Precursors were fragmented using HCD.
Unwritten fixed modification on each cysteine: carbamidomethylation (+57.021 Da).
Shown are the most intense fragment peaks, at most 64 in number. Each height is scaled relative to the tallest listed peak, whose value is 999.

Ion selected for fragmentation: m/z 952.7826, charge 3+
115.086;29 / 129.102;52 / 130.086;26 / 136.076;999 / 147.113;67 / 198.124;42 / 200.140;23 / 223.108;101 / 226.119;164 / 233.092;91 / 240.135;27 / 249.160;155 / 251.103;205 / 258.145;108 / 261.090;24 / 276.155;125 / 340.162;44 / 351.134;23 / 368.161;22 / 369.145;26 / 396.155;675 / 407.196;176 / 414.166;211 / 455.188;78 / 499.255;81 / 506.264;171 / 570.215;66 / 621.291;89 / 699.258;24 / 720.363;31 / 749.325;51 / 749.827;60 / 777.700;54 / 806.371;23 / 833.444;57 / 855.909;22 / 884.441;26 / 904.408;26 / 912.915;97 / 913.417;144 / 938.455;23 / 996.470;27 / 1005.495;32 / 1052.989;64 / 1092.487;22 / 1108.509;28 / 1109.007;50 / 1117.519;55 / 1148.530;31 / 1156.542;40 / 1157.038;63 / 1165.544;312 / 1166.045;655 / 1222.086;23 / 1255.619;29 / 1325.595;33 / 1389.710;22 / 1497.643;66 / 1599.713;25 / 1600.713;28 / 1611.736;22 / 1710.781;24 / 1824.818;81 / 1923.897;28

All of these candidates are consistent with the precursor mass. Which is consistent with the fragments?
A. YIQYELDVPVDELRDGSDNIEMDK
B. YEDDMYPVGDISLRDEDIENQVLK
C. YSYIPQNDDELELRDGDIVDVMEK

C, peptide YSYIPQNDDELELRDGDIVDVMEK.

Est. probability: 99%
Labelled peaks: 129.102 is y1-H2O, 130.086 is y1-NH3, 136.076 is Y immonium, 147.113 is y1, 198.124 is int(PQ-CO), 223.108 is a2, 226.119 is int(PQ), 233.092 is b2-H2O, 251.103 is b2, 258.145 is y2-H2O, 261.090 is int(ME), 276.155 is y2, 340.162 is int(PQN), 396.155 is b3-H2O, 407.196 is y3, 414.166 is b3, 455.188 is int(PQND), 506.264 is y4, 570.215 is int(PQNDD), 621.291 is y5, 699.258 is int(PQNDDE), 720.363 is y6, 833.444 is y7, 938.455 is y16++, 1005.495 is y9, 1052.989 is y18++, 1108.509 is y19-NH3++, 1109.007 is y19-NH3++ iso1, 1156.542 is y20-H2O++, 1157.038 is y20-NH3++, 1165.544 is y20++, 1166.045 is y20++ iso1, 1222.086 is y21++, 1389.710 is y12